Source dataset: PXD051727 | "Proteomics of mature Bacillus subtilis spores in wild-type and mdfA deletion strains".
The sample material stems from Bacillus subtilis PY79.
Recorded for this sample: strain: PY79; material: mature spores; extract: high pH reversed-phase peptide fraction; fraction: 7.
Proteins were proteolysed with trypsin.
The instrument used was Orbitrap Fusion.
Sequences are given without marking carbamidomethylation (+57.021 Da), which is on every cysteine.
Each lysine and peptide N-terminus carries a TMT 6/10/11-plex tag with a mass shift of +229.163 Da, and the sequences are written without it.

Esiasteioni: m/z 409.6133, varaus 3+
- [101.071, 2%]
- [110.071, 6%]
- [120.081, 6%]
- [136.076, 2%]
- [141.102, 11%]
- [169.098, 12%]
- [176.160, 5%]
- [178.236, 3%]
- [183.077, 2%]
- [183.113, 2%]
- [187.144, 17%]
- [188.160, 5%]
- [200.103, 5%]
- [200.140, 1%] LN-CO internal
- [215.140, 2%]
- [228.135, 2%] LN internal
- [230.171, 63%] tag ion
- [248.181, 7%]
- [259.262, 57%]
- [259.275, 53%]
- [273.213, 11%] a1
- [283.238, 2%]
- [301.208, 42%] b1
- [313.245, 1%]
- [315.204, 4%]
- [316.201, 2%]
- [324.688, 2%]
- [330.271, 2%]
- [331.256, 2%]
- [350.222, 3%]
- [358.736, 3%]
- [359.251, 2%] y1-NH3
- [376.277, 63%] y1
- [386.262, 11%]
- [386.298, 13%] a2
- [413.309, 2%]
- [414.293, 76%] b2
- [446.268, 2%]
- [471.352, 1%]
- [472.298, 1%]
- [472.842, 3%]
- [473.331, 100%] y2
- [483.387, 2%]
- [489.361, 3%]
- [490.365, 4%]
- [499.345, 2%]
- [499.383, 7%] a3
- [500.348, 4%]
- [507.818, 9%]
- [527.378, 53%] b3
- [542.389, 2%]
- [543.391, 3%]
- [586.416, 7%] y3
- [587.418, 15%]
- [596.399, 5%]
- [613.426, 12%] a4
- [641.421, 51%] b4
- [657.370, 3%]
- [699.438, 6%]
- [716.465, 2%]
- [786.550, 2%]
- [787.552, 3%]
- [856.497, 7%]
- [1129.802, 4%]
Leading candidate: AILNLPK
Assignment confidence: near certain, 98%
Molecular formula: C52[13C]8H105N11[15N]2O13
Intensity explained: 62%
Backbone bonds with an ion: 6 of 6
Protein: Fructose-1,6-bisphosphatase class 3 (fbp, Q45597)
Species: Bacillus subtilis
Residues the ladder does not order: none